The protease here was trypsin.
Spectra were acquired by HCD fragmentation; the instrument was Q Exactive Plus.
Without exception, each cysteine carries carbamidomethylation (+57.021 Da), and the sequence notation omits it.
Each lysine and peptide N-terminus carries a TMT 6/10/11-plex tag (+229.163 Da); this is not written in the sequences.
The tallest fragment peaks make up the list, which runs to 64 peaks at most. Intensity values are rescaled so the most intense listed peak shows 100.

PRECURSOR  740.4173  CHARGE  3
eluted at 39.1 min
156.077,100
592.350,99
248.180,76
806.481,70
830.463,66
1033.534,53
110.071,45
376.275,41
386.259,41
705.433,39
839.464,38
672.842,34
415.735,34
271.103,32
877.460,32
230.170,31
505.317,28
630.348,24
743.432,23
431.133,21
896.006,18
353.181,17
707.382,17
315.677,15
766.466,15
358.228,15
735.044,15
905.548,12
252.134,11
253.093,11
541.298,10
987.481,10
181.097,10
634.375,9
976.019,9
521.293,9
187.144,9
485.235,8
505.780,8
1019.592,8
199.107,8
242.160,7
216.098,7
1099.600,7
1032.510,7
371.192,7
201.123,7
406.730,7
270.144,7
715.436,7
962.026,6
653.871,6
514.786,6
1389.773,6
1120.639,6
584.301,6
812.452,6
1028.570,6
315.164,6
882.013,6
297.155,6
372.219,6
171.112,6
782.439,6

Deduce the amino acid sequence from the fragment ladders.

The precursor at m/z 740.4173, charge 3+, has a neutral mass of 2218.230 Da.

y series, C-terminal residue first, counted from water plus a proton (19.018):
y1 376.275: +357.257 = K(+229.16)
y2 505.317: +129.042 = E
y3 592.350: +87.033 = S
y4 705.433: +113.083 = L/I
y5 806.481: +101.048 = T
y6 905.548: +99.067 = V
y7 1019.592: +114.044 = N
y8 1120.639: +101.047 = T
y ion 1389.773: +269.134 = residues not identified by this step
Spacing between the final y ion and MH+: 829.46 = residues not identified by this step

b ladder, read from the N-terminal end, beginning with a proton (1.007):
b ion 386.259: +385.252 = a gap consistent with R, or G + V, after taking off the terminal +229.16
b ion 630.348: +244.089 = a gap consistent with D + E, or M(+15.99) + P
b ion 743.432: +113.084 = L/I
b ion 830.463: +87.031 = S
b ion 1028.570: +198.107 = a gap consistent with P + T
b ion 1099.600: +71.030 = A

What the steps support is [385.252][244.089]LS[198.107]ATNVTLSEK; they leave the rest open. L is written for L/I.

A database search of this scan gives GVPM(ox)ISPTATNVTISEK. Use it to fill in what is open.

- (tmt)-GV: calculated 385.253, observed 385.252
- PM(ox): calculated 244.088, observed 244.089
- PT: calculated 198.100, observed 198.107
Calculated mass 2218.228 Da; observed 2218.230 Da.

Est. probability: 99%
Assigned peaks:
592.35 y3
806.48 y5
830.46 b6
376.28 y1
386.26 b2
705.43 y4
230.17 whole tag
505.32 y2
630.35 b4
743.43 b5
766.47 b6-CH4SO
905.55 y6
252.13 int(PTA-H2O)
485.24 int(PTATN)
1019.59 y7
1099.60 b9
371.19 int(PTAT)
270.14 int(PTA)
715.44 a5
1389.77 y11
1120.64 y8
584.30 int(PTATNV)
812.45 b6-H2O
1028.57 b8
315.16 int(TNV)
297.16 int(TNV-H2O)